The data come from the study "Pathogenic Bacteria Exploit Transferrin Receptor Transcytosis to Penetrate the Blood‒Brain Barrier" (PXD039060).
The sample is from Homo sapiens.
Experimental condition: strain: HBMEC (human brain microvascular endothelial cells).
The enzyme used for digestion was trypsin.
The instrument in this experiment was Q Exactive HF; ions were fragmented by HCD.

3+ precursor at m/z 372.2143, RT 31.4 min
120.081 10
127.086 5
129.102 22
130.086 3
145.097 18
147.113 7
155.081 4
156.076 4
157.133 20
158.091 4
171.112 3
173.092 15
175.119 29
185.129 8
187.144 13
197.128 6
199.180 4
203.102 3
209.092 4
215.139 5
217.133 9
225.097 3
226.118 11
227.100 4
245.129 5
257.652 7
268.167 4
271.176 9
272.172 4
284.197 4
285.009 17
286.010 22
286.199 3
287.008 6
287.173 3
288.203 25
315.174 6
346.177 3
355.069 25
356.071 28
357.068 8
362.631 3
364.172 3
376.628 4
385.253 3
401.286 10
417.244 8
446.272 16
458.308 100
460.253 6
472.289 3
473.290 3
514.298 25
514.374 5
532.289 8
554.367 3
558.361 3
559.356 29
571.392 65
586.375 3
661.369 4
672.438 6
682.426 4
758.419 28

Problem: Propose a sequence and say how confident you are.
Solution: LDKPFPELR (confidence 99%)

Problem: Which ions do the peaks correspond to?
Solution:
- immonium F, 120.081
- y1-NH3+, 158.091
- y1+, 175.119
- y4++, 257.652
- y2-NH3+, 271.176
- y2+, 288.203
- y3+, 417.244
- y4+, 514.298
- y5+, 661.369
- y6+, 758.419

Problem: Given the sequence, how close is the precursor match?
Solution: Taking 372.2134 as the calculated m/z, the error equals +2.5 ppm.

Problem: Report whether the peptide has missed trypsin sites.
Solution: No missed cleavages.

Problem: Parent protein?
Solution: NEDD8-activating enzyme E1 regulatory subunit (NAE1, Q13564), residues 185 to 193.